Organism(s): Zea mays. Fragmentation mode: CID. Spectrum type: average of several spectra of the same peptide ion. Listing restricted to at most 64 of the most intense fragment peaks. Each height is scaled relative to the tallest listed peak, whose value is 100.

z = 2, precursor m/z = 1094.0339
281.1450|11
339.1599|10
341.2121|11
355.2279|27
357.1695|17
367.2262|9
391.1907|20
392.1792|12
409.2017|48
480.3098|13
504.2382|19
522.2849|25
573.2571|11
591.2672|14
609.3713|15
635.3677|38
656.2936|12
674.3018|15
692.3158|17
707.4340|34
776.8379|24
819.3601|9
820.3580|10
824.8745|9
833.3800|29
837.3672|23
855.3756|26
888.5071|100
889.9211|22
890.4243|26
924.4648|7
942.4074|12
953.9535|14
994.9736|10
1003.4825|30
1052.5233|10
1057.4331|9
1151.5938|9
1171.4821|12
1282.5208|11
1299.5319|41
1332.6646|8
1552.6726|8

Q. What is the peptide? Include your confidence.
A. EQVFSTYSDNQPGVLIQVY (very high)

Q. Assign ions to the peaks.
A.
281.1450 → y2
339.1599 → b3-H2O
341.2121 → int(IQV)
355.2279 → int(LIQ)
357.1695 → b3
367.2262 → int(PGVL)
391.1907 → y3-H2O
392.1792 → y3-NH3
409.2017 → y3
480.3098 → int(PGVLI)
504.2382 → b4
522.2849 → y4
573.2571 → b5-H2O
591.2672 → b5
635.3677 → y5
674.3018 → b6-H2O
692.3158 → b6
837.3672 → b7-H2O
855.3756 → b7
888.5071 → y8
942.4074 → b8
1057.4331 → b9
1171.4821 → b10
1299.5319 → b11
1332.6646 → y12
1552.6726 → b14

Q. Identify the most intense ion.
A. Ion y8 is the peak at m/z 888.5071: the last 8 residues (PGVLIQVY), charge 1+.

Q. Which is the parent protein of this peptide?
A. Heat shock 70 kDa protein (HSP70, P11143), residues 427 to 445.